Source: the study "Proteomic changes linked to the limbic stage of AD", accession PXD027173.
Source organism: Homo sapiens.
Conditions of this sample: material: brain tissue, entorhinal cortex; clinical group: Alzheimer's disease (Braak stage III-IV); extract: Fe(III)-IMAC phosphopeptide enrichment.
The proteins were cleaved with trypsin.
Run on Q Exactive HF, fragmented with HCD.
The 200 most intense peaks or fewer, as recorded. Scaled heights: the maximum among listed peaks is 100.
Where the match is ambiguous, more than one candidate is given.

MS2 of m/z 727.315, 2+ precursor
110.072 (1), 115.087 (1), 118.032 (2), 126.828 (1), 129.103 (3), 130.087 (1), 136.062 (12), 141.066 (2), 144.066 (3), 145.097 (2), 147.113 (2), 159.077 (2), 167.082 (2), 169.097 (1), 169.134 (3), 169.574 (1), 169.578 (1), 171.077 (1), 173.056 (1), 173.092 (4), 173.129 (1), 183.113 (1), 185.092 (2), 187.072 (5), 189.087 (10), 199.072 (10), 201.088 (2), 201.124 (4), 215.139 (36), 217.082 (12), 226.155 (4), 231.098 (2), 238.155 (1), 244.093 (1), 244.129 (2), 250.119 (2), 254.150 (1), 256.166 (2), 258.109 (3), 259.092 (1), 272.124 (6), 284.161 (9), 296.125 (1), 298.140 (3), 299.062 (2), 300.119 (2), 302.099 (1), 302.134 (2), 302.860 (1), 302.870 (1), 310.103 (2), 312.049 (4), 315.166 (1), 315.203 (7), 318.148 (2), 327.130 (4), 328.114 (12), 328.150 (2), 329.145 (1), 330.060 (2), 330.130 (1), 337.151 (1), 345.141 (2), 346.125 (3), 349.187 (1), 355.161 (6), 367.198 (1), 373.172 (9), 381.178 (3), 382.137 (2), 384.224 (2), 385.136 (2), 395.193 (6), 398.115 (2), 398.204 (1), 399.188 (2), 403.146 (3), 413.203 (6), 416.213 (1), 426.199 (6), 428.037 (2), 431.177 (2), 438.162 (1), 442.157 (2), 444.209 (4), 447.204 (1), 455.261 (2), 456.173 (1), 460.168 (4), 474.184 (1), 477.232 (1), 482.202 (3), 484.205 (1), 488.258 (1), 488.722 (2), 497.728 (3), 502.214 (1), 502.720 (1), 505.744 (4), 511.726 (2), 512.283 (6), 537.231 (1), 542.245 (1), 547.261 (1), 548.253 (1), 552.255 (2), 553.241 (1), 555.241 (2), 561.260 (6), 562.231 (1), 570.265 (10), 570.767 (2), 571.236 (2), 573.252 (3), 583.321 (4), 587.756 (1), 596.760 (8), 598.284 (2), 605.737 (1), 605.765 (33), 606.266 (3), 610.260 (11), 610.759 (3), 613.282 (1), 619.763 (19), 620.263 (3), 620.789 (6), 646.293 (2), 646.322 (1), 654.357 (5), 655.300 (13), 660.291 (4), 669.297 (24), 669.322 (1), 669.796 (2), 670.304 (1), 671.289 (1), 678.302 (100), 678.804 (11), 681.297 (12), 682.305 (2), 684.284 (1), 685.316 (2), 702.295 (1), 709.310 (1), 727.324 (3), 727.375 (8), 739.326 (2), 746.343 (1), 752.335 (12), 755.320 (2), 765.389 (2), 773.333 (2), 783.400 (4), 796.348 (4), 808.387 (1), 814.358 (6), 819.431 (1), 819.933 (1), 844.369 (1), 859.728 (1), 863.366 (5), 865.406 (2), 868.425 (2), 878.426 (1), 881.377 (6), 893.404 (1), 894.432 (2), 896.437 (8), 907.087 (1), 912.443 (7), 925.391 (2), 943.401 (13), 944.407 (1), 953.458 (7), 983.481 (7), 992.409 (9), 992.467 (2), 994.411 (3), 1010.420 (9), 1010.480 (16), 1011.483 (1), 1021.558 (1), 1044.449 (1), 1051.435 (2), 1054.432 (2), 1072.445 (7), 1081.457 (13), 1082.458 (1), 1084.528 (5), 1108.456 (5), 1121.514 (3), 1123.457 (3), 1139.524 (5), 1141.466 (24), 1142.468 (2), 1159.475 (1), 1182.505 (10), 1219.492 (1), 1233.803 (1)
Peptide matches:
#1 GDVTAEEAAGAS[+79.9663]PAK, very strong, 99%
Calculated monoisotopic mass: 1452.6134 Da
Intensity explained: 24%
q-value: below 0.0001
Source protein: MARCKS-related protein (MARCKSL1, P49006)
Protein positions: 11-25
Protein's organism: Homo sapiens
Ion assignments: 1081.457 (y11); 681.297 (y7); 752.335 (y8); 610.260 (y6); 1182.505 (y12); 1010.420 (y10); 992.409 (y10-H2O); 373.172 (b4); 912.443 (y10-H3PO4); 315.203 (y3); 983.481 (y11-H3PO4); 272.124 (b3); 426.199 (b5-H2O); 881.377 (y9); 355.161 (b4-H2O); 512.283 (y6-H3PO4); 863.366 (y9-H2O); 654.357 (y8-H3PO4); 1084.528 (y12-H3PO4); 783.400 (y9-H3PO4); 444.209 (b5); 583.321 (y7-H3PO4); 201.124 (y2-NH3); 573.252 (b6); 129.103 (y1-H2O); 482.202 (y4); 384.224 (y4-H3PO4); 555.241 (b6-H2O); 773.333 (b8); 682.305 (y7 13C); 455.261 (y5-H3PO4); 244.129 (a3); 147.113 (y1); 302.134 (int TAE); 431.177 (int TAEE); 755.320 (b8-H2O); 702.295 (b7); 173.056 (b2); 844.369 (b9); 329.145 (int EAAG); 130.087 (y1-NH3); 416.213 (a5); 330.130 (int AEE); 684.284 (b7-H2O); 553.241 (y5); 1082.458 (y11 13C)